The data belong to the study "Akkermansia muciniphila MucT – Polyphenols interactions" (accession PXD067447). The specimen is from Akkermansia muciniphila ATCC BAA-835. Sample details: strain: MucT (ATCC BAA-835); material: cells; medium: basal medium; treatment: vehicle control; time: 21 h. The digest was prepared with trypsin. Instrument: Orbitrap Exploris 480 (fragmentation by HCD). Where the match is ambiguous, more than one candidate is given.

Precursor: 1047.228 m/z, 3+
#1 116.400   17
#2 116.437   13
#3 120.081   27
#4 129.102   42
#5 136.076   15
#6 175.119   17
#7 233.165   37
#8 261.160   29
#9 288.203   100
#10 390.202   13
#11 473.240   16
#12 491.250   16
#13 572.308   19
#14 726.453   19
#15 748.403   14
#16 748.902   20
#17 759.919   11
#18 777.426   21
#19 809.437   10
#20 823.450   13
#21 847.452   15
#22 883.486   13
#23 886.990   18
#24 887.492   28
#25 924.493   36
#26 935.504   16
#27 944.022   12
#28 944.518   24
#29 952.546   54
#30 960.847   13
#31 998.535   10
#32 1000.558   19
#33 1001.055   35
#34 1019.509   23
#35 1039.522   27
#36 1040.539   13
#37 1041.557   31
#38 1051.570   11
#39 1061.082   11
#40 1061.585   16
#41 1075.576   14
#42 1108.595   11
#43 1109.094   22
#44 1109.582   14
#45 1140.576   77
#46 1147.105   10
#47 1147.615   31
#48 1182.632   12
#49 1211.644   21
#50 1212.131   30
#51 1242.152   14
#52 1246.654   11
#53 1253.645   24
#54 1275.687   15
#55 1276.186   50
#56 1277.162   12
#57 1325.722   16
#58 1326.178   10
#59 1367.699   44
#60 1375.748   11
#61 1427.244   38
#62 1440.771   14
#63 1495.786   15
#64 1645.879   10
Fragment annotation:
imm. F: 120.081
y1: 175.119
a2: 233.165
b2: 261.160
y2: 288.203
b3: 390.202
b4-H2O: 473.240
b4: 491.250
b5-H2O: 572.308
y13²⁺: 748.403
y13²⁺ M+1: 748.902
y7: 777.426
b7: 847.452
b16²⁺: 886.990
b16²⁺ M+1: 887.492
y8: 924.493
b17-NH3²⁺: 935.504
b17²⁺: 944.022
b17²⁺ M+1: 944.518
b18²⁺: 1000.558
b18²⁺ M+1: 1001.055
b9: 1019.509
y9: 1039.522
parent-NH3³⁺: 1041.557
y19²⁺: 1061.082
y19²⁺ M+1: 1061.585
b20²⁺: 1108.595
b20²⁺ M+1: 1109.094
y20-H2O²⁺: 1109.582
y10: 1140.576
y21²⁺: 1147.105
b10: 1147.615
y22²⁺: 1211.644
b11: 1246.654
y11: 1253.645
y23²⁺: 1275.687
y12: 1367.699
y25²⁺: 1375.748
y13: 1495.786
Proposed peptides:
1. FLETVKEGDKVEGIVKNITDFGAFVDLR	about even, 50%
2. FLETVKEGDKVEGLVKNITDFGAFVDLR	about even, 50%
Mass alone cannot separate the I and L versions.
Precursor neutral mass: 3138.662 Da